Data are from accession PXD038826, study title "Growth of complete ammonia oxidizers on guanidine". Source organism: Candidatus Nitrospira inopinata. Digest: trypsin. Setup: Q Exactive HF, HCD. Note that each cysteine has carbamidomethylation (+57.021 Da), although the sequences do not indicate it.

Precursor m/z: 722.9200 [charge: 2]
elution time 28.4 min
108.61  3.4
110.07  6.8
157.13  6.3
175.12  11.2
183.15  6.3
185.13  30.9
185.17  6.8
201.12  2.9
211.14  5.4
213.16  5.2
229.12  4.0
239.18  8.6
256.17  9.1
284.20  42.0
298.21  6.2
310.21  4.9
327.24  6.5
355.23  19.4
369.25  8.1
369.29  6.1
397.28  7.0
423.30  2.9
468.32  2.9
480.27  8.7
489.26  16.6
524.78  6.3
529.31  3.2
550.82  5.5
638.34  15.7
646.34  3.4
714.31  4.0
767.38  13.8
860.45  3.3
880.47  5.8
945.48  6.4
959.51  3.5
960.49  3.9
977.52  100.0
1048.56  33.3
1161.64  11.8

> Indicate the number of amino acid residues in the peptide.
It has 14 residues.

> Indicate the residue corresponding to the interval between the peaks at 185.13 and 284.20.
It works out to 99.07, which fits valine (V) (residue mass 99.07).

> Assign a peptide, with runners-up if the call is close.
LAVIAPIEGTPAHR [near certain]

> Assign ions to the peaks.
- immonium H, 110.07
- a2, 157.13
- y1, 175.12
- int(PI-CO), 183.15
- b2, 185.13
- int(VI-CO), 185.17
- int(PI), 211.14
- int(VI), 213.16
- b3, 284.20
- int(AVIA), 355.23
- a4, 369.29
- b4, 397.28
- b5, 468.32
- y4, 480.27
- y9(2+), 489.26
- y10(2+), 524.78
- y6, 638.34
- y7, 767.38
- y8, 880.47
- y9-H2O, 959.51
- y9-NH3, 960.49
- y9, 977.52
- y10, 1048.56
- y11, 1161.64